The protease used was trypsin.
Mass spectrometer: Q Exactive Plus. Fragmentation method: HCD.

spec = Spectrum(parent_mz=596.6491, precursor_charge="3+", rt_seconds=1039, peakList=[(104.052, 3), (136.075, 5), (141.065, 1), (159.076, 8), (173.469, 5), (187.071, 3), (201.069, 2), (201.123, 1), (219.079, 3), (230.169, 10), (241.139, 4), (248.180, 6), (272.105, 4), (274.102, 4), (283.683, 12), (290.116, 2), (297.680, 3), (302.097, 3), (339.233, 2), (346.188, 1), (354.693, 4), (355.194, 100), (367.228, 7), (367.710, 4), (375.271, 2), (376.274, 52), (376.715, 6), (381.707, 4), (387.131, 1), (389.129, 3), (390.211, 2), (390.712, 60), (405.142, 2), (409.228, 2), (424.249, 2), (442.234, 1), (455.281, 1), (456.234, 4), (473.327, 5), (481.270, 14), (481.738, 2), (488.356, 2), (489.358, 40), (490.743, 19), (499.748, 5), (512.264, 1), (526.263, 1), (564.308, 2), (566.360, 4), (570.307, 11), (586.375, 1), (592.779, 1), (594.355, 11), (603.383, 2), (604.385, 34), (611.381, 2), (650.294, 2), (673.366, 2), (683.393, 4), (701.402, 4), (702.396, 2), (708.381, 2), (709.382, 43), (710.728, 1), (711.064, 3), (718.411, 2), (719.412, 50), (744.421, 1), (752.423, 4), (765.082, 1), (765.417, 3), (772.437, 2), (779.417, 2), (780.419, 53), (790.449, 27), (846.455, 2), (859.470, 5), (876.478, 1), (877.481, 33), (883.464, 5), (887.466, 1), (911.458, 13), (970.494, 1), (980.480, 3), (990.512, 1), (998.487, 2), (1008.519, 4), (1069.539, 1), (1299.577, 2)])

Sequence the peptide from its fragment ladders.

Precursor m/z 596.6491 at 3+ works out to 1786.925 Da neutral mass.

The y-ion series, read from the C-terminus, with a start of 19.018 (water plus a proton):
y1 376.274: +357.256 = K(+229.16)
y2 489.358: +113.084 = L/I
y3 604.385: +115.027 = D
y4 719.412: +115.027 = D
y5 790.449: +71.037 = A
y6 877.481: +87.032 = S
y7 1008.519: +131.038 = M
Final y -> MH+: 779.41 = a stretch that the mass alone does not identify

From a start of one proton (1.007), the b ions read from the N-terminal end:
b1 367.228: +366.221 = H with the terminal +229.16
b2 424.249: +57.021 = G
b3 481.270: +57.021 = G
b4 594.355: +113.085 = L/I
b5 709.382: +115.027 = D
b6 780.419: +71.037 = A
b7 911.458: +131.039 = M
b8 998.487: +87.029 = S
b 1299.577: +301.090 = maybe D + W; order not shown
Mass difference, last b ion to MH+ minus H2O: 470.35 = maybe K(+229.16) + L/I; order not shown

The peptide matched here is (+229.16)-HGGIDAMSADDLK(+229.16); its mass is calculated as 1786.929 Da. Note that the steps do not separate L from I.

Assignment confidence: 99%
Annotation: 104.052: imm(M) | 141.065: int. SA-H2O | 159.076: int. SA | 187.071: int. DA | 201.069: int. MS-H2O | 219.079: int. MS | 230.169: whole tag | 241.139: b3++ | 272.105: int. AMS-H2O | 274.102: int. SAD | 290.116: int. AMS | 297.680: b4++ | 302.097: int. ADD | 339.233: a1 | 346.188: b5-H2O++ | 355.194: b5++ | 367.228: b1 | 376.274: y1 | 381.707: b6-H2O++ | 389.129: int. SADD | 390.712: b6++ | 405.142: int. DAMS | 424.249: b2 | 456.234: b7++ | 481.270: b3 | 489.358: y2 | 490.743: b8-H2O++ | 499.748: b8++ | 526.263: b9-H2O++ | 566.360: a4 | 586.375: y3-H2O | 592.779: b10++ | 594.355: b4 | 604.385: y3 | 650.294: b11++ | 701.402: y4-H2O | 709.382: b5 | 719.412: y4 | 752.423: a6 | 772.437: y5-H2O | 780.419: b6 | 790.449: y5 | 859.470: y6-H2O | 877.481: y6 | 883.464: a7 | 911.458: b7 | 970.494: a8 | 980.480: b8-H2O | 990.512: y7-H2O | 998.487: b8 | 1008.519: y7 | 1299.577: b11